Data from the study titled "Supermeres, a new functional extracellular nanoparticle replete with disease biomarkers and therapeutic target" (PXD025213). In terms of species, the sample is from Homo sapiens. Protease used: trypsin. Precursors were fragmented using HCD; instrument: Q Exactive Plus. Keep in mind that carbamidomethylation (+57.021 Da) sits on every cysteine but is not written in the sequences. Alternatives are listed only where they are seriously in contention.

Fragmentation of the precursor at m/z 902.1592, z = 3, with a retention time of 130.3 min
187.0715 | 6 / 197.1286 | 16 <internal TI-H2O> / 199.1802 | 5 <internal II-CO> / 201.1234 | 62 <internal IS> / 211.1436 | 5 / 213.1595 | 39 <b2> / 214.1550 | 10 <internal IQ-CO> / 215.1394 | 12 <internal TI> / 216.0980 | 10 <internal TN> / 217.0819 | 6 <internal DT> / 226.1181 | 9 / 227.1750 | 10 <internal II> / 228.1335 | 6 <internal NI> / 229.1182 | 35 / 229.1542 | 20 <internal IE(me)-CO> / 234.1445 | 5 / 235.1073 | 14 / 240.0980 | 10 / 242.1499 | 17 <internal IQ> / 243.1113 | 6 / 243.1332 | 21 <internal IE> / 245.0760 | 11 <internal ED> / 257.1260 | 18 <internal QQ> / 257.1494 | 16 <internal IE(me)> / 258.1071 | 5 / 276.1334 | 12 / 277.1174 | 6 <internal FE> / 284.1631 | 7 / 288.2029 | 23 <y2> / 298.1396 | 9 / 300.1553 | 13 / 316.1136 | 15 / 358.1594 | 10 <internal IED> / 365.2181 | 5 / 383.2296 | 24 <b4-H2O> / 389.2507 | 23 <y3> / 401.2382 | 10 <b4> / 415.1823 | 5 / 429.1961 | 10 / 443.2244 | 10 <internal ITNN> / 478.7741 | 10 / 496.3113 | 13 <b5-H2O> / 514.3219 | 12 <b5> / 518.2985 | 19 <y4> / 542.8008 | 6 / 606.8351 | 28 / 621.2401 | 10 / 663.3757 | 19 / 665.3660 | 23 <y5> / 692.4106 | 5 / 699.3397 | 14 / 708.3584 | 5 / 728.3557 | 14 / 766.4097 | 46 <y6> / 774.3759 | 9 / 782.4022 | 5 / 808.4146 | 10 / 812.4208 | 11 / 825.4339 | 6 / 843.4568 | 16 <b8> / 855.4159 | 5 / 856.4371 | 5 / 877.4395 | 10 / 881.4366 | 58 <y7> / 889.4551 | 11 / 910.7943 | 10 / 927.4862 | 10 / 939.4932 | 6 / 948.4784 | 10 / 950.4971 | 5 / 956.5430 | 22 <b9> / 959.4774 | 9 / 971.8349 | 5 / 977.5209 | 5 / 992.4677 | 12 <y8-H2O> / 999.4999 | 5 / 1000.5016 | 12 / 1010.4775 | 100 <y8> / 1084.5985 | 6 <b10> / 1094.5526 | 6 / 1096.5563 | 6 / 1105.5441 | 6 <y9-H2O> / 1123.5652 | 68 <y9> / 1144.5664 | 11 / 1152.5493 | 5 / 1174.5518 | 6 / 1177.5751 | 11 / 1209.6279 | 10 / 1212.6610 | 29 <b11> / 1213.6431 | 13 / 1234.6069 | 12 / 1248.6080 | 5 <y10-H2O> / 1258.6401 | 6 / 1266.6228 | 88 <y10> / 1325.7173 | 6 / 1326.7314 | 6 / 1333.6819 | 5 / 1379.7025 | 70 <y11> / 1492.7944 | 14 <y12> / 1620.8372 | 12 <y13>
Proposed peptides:
1. VISTITNNIQQIIE(me)IEDTFETLR: 90%
Modified residues: methylation on E14 | Mass error: +8.4 ppm | Cleavages seen: 17 of 22 | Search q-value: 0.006 | From protein: Transforming growth factor-beta-induced protein ig-h3 (TGFBI, Q15582) | Location: 235-257 | Organism: Homo sapiens